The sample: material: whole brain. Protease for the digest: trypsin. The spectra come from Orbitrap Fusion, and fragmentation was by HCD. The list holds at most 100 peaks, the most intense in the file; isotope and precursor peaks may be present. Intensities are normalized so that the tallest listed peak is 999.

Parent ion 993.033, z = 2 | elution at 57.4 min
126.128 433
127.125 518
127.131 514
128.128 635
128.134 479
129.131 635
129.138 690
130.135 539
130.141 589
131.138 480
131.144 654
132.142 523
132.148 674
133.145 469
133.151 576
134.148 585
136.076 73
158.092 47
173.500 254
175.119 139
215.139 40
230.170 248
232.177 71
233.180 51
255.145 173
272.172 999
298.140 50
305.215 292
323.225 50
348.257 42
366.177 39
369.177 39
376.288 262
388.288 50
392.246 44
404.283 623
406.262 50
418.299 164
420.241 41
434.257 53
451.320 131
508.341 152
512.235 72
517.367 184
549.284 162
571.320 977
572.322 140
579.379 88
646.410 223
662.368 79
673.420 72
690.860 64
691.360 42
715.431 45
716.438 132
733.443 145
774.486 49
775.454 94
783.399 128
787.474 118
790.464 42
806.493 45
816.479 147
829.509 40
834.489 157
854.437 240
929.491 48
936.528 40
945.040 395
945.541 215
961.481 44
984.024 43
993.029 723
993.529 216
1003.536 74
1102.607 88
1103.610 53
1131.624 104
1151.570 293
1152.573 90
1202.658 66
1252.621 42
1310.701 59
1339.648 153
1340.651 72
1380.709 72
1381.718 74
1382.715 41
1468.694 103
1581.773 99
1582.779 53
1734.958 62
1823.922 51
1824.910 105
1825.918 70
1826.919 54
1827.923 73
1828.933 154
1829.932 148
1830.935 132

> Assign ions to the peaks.
y1 +R: 175.12
y2 +P: 272.17
y5 +GLE: 571.32
y7 +PD: 783.40
y8 +A: 854.44
y11 +PAE: 1151.57
y12 +T: 1252.62
y13 +S: 1339.65
y14 +E: 1468.69
y15 +L: 1581.77
b1 +[TMTpro]-V: 404.28
b2 +L: 517.37
b3 +E: 646.41
b4 +S: 733.44
b5 +T: 834.49
b8 +PAE: 1131.62
b9 +A: 1202.66
y1-NH3: 158.09
y2-NH3: 255.15
b4-H2O: 715.43
b5-H2O: 816.48
a1: 376.29
a5: 806.49
prec-H2O++: 984.02
prec++: 993.03
PAE internal: 298.14
PAEA internal: 369.18
PDGLE internal: 512.24
intact tag: 305.22
tag reporter: 126.13
tag reporter: 127.13
tag reporter: 127.13
tag reporter: 128.13
tag reporter: 128.13
tag reporter: 129.13
tag reporter: 129.14
tag reporter: 130.14
tag reporter: 130.14
tag reporter: 131.14
tag reporter: 131.14
tag reporter: 132.14
tag reporter: 132.15
tag reporter: 133.15
tag reporter: 133.15
tag reporter: 134.15
y5 M+1: 572.32
prec++ M+1: 993.53
y11 M+1: 1152.57
y13 M+1: 1340.65
y15 M+1: 1582.78

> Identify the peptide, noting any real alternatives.
[TMTpro]-VLESTPAEAPDGLEPR - 0.99

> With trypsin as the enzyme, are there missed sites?
It has none.

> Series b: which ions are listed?
b1, b2, b3, b4, b5, b8 and b9.

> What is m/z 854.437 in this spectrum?
The peak at m/z 854.437 belongs to y8, i.e. the last 8 residues (APDGLEPR), charge 1+.